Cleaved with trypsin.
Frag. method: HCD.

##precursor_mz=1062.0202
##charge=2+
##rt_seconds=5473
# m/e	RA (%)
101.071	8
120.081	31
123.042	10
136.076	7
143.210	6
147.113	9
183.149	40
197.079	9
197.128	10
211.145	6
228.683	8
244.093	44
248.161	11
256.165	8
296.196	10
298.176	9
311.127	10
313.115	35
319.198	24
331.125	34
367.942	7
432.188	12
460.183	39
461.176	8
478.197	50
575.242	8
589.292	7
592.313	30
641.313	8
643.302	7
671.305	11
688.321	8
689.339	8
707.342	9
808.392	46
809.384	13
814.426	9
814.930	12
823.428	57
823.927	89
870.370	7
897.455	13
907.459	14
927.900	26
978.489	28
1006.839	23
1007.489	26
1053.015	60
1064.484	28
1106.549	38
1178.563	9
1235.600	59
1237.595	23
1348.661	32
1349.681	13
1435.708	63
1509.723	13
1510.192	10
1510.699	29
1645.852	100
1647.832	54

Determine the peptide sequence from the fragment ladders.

The precursor appears at m/z 1062.0202 with charge 2+; its neutral mass is 2122.026 Da.

y series, read from the C-terminus, starting from water plus a proton (19.018):
y1 147.113: +128.095 = K
y2 248.161: +101.048 = T
y3 319.198: +71.037 = A
y ion 592.313: +273.115 = a gap that fits C(+57.02) + L/I, or S + W (order open)
y ion 707.342: +115.029 = D
y ion 808.392: +101.050 = T
y ion 907.459: +99.067 = V
y ion 978.489: +71.030 = A
y ion 1106.549: +128.060 = Q
y ion 1235.600: +129.051 = E
y ion 1435.708: +200.108 = a gap that fits L/I + S, or T + V (order open)
y ion 1645.852: +210.144 = a gap that fits L/I + P (order open)
Final y -> MH+: 477.18 = a stretch that the mass alone does not identify

From the N-terminus, the b series, with one proton (1.007) as its origin:
b2 244.093: +243.086 = a gap that fits D + Q, or E + N, or G + W (order open)
b3 331.125: +87.032 = S
b4 478.197: +147.072 = F
b5 575.242: +97.045 = P
b6 688.321: +113.079 = L/I

These steps get as far as <243.086>SFPL<200.108>EQAVTD<273.115>ATK, leaving the gaps open. Leu and Ile weigh the same, so both are written L.

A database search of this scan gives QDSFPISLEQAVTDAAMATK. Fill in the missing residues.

The gap of 243.086 is QD, calculated 243.086.
The gap of 200.108 is SL, calculated 200.116.
The gap of 273.115 is AAM, calculated 273.115.
Whole peptide: calculated 2122.025 Da, measured 2122.026.

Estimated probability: 99%
Annotated peaks:
| m/z | ion |
|---|---|
| 101.071 | a1+ |
| 120.081 | Imm-F |
| 147.113 | y1+ |
| 183.149 | int(PI-CO) |
| 211.145 | int(PI) |
| 244.093 | b2+ |
| 248.161 | y2+ |
| 298.176 | int(PIS) |
| 313.115 | b3-H2O+ |
| 319.198 | y3+ |
| 331.125 | b3+ |
| 460.183 | b4-H2O+ |
| 478.197 | b4+ |
| 575.242 | b5+ |
| 592.313 | y6+ |
| 671.305 | b6-NH3+ |
| 688.321 | b6+ |
| 689.339 | y7-H2O+ |
| 707.342 | y7+ |
| 808.392 | y8+ |
| 814.426 | y16-H2O++ |
| 814.930 | y16-H2O++ iso1 |
| 823.428 | y16++ |
| 823.927 | y16++ iso1 |
| 907.459 | y9+ |
| 978.489 | y10+ |
| 1053.015 | parent-H2O++ |
| 1106.549 | y11+ |
| 1235.600 | y12+ |
| 1348.661 | y13+ |
| 1435.708 | y14+ |
| 1645.852 | y16+ |